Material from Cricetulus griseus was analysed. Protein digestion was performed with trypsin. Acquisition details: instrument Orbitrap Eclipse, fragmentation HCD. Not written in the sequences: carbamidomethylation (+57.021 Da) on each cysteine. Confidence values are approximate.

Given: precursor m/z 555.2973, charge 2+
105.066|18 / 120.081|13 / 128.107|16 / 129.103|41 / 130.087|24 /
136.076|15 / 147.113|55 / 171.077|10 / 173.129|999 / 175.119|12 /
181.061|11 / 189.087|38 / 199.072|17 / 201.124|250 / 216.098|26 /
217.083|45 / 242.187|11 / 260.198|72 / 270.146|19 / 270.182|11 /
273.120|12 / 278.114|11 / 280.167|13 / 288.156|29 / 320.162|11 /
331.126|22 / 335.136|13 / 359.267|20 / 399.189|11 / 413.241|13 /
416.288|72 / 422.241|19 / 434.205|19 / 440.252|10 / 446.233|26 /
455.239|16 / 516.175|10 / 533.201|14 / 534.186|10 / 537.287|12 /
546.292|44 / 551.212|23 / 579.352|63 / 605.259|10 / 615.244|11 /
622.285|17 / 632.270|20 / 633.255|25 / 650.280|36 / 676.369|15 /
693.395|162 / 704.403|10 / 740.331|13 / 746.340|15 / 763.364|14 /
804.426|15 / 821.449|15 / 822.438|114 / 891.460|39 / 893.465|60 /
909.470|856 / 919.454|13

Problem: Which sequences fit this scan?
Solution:
  SLSENYGVLK (confidence 99%)

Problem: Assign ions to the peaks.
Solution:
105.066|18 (n/a) / 120.081|13 (n/a) / 128.107|16 (n/a) / 129.103|41 (y1-H2O) / 130.087|24 (y1-NH3) /
136.076|15 (imm. Y) / 147.113|55 (y1) / 171.077|10 (n/a) / 173.129|999 (a2) / 175.119|12 (n/a) /
181.061|11 (n/a) / 189.087|38 (internal SE-CO) / 199.072|17 (internal SE-H2O) / 201.124|250 (b2) / 216.098|26 (n/a) /
217.083|45 (internal SE) / 242.187|11 (y2-H2O) / 260.198|72 (y2) / 270.146|19 (b3-H2O) / 270.182|11 (internal GVL) /
273.120|12 (n/a) / 278.114|11 (internal NY) / 280.167|13 (n/a) / 288.156|29 (b3) / 320.162|11 (internal YGV) /
331.126|22 (internal SEN) / 335.136|13 (internal NYG) / 359.267|20 (y3) / 399.189|11 (b4-H2O) / 413.241|13 (n/a) /
416.288|72 (y4) / 422.241|19 (n/a) / 434.205|19 (internal NYGV) / 440.252|10 (n/a) / 446.233|26 (y8-H2O++) /
455.239|16 (y8++) / 516.175|10 (n/a) / 533.201|14 (n/a) / 534.186|10 (n/a) / 537.287|12 (n/a) /
546.292|44 (parent-H2O++) / 551.212|23 (n/a) / 579.352|63 (y5) / 605.259|10 (n/a) / 615.244|11 (n/a) /
622.285|17 (n/a) / 632.270|20 (n/a) / 633.255|25 (n/a) / 650.280|36 (n/a) / 676.369|15 (y6-NH3) /
693.395|162 (y6) / 704.403|10 (n/a) / 740.331|13 (n/a) / 746.340|15 (n/a) / 763.364|14 (n/a) /
804.426|15 (y7-H2O) / 821.449|15 (n/a) / 822.438|114 (y7) / 891.460|39 (y8-H2O) / 893.465|60 (n/a) /
909.470|856 (y8) / 919.454|13 (n/a)

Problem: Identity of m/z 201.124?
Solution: It is b2 at m/z 201.124: the first 2 residues (SL), charge 1+.

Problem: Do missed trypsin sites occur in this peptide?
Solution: No missed cleavages.

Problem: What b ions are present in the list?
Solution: b2 and b3.

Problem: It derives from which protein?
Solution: Peroxiredoxin-2 (PRDX2, Q8K3U7), residues 110 to 119; the same sequence is also encoded elsewhere (other genes: 2).